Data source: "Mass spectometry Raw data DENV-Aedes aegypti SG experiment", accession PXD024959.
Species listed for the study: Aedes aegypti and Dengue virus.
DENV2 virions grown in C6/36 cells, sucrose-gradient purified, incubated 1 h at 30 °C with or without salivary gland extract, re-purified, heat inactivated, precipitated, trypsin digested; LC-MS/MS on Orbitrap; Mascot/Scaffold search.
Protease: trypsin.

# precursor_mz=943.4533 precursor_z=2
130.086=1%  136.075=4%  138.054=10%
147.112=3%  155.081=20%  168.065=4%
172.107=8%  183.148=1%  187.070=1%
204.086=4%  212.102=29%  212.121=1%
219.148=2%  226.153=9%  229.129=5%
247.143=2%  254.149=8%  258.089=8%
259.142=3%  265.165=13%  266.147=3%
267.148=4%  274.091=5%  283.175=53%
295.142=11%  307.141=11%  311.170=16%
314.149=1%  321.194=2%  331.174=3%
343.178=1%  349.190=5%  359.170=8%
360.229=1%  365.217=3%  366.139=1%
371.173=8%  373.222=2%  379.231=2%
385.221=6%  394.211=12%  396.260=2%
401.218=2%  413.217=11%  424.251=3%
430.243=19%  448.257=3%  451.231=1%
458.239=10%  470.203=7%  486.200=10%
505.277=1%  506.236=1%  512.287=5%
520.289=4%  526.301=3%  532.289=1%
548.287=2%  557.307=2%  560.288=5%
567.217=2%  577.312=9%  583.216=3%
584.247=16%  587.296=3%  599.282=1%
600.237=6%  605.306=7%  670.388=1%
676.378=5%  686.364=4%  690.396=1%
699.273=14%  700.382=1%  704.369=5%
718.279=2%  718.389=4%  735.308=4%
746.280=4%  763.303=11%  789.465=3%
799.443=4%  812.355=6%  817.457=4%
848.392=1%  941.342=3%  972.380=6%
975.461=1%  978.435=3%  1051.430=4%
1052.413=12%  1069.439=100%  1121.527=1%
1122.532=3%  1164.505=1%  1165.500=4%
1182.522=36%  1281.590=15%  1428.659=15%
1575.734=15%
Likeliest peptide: GPGVFFVLPC(+57.02)IDNYC(+57.02)K, 99%
Mods: carbamidomethylation on C10 and carbamidomethylation on C15
Molecular formula: C87H128N20O23S2
Mass error: +0.9 ppm
Bonds covered: 14 of 15
Precursor neutral mass: 1884.892 Da
Peak labels:
ion	m/z
y1-NH3	130.086
Y immonium	136.075
y1	147.112
b2	155.081
b3	212.102
internal-VF-CO	219.148
internal-VF	247.143
internal-PGV	254.149
internal-PC(+57.02)	258.089
internal-FF-CO	267.148
a4	283.175
internal-FF	295.142
y2	307.141
b4	311.170
internal-FVL	360.229
internal-LPC(+57.02)	371.173
internal-VFF	394.211
internal-PGVF	401.218
a5	430.243
internal-GVFF	451.231
b5	458.239
y3	470.203
internal-PC(+57.02)ID	486.200
internal-PGVFF	548.287
y4-NH3	567.217
a6	577.312
y4	584.247
b6-H2O	587.296
internal-PC(+57.02)IDN	600.237
b6	605.306
a7	676.378
b7-H2O	686.364
y5	699.273
b7	704.369
internal-PC(+57.02)IDNY	763.303
a8	789.465
b8-H2O	799.443
y6	812.355
b8	817.457
y7	972.380
y8-H2O	1051.430
y8-NH3	1052.413
y8	1069.439
y9-H2O	1164.505
y9-NH3	1165.500
y9	1182.522
y10	1281.590
y11	1428.659
y12	1575.734